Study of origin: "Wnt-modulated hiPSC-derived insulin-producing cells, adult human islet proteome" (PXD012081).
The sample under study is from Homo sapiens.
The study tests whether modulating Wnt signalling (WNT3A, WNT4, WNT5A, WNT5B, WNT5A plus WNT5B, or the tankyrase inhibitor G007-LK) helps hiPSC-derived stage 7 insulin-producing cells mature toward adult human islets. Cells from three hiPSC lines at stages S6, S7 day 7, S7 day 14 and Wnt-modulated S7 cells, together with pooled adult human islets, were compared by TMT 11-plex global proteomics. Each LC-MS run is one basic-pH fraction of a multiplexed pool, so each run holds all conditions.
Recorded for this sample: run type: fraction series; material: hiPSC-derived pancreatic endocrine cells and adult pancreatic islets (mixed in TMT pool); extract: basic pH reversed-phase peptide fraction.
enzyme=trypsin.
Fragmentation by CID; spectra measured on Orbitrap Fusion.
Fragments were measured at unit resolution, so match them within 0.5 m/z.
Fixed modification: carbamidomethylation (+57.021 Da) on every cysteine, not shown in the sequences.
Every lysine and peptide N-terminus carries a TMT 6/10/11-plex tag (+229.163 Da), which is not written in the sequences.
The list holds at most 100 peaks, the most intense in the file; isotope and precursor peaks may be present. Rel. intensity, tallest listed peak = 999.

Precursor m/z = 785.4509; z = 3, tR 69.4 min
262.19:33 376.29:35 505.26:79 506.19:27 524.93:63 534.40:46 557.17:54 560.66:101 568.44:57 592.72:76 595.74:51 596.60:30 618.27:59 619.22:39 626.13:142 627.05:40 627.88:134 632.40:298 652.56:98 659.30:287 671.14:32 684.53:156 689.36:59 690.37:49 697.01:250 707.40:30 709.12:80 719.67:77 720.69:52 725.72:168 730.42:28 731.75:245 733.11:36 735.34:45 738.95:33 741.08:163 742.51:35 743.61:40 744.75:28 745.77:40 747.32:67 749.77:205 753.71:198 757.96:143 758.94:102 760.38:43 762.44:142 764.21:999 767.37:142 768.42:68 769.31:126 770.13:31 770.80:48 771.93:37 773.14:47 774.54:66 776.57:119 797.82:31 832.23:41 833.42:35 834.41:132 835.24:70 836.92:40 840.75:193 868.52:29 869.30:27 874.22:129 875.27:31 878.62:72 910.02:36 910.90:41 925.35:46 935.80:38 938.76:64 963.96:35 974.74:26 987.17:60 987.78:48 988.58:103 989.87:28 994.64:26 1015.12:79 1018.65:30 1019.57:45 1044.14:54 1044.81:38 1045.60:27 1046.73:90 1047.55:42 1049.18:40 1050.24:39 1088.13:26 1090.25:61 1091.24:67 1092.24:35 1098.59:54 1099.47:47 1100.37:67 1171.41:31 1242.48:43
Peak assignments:
- 262.19: y2
- 505.26: y4
- 618.27: y5
- 689.36: y6
- 874.22: y8
- 627.88: b7++
- 684.53: b8++
- 741.08: b9++
- 769.31: b10++
- 506.19: y4 isotope
- 875.27: y8 isotope
Peptide call: KLM(+15.99)HQAALLGQALQDSR
Assignment confidence: very high, 99%
Modified residues: oxidation on M3 | Molecular formula: C96[13C]8H178N28[15N]2O29S | Monoisotopic mass: 2353.3306 Da | Mass error: +0.1 ppm | Share of listed intensity explained: 12% | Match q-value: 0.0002 | Protein: Thioredoxin reductase 1, cytoplasmic (TXNRD1, Q16881)